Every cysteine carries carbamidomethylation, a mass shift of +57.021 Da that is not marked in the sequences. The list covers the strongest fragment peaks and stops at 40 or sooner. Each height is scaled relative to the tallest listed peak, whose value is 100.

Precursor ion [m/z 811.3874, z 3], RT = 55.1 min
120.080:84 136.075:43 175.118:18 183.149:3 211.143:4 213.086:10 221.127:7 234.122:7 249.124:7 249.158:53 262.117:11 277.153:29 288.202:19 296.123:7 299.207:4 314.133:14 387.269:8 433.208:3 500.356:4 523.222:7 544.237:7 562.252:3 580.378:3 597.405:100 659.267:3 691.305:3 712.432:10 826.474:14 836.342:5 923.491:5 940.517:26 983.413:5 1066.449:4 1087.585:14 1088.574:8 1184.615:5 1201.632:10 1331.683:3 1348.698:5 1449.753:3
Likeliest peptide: YLMDPDTFTFNFNNDPLVLR - 99%
PTMs: none
Molecular formula: C112H162N26O33S
Monoisotopic mass: 2431.1518 Da
Matched intensity: 94%
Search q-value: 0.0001
Source protein: DNA dC->dU-editing enzyme APOBEC-3B (APOBEC3B, Q9UH17)
Position in protein: 191-210
Taxon: Homo sapiens
Neutral mass: 2431.140 Da
Residues whose order the peaks leave open: Y1-L2, M3-D4, P5-T7
Ion assignments:
120.080 84 immonium F
136.075 43 immonium Y
175.118 18 y1
183.149 3 internal-PL-CO
211.143 4 internal-PL
213.086 10 internal-DP
221.127 7 internal-TF-CO
234.122 7 internal-FN-CO
249.124 7 internal-TF
249.158 53 a2
262.117 11 internal-FN
277.153 29 b2
288.202 19 y2
296.123 7 internal-PDT-H2O
299.207 4 y5^2+
314.133 14 internal-PDT
387.269 8 y3
433.208 3 ?
500.356 4 y4
523.222 7 b4
544.237 7 ?
562.252 3 internal-PDTFT
580.378 3 y5-NH3
597.405 100 y5
659.267 3 ?
691.305 3 ?
712.432 10 y6
826.474 14 y7
836.342 5 b7
923.491 5 y8-NH3
940.517 26 y8
983.413 5 b8
1066.449 4 b9-H2O
1087.585 14 y9
1088.574 8 ?
1184.615 5 ?
1201.632 10 y10
1331.683 3 ?
1348.698 5 y11
1449.753 3 y12

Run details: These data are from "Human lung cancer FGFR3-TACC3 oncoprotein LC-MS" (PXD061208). Material from Homo sapiens was analysed. Experimental condition: strain: A549; material: cell lysate immunoprecipitate; genotype: FGFR3 overexpression; extract: anti-FLAG immunoprecipitation. Proteins were cut into peptides with trypsin. Instrument: Orbitrap Exploris 480 (fragmentation by HCD).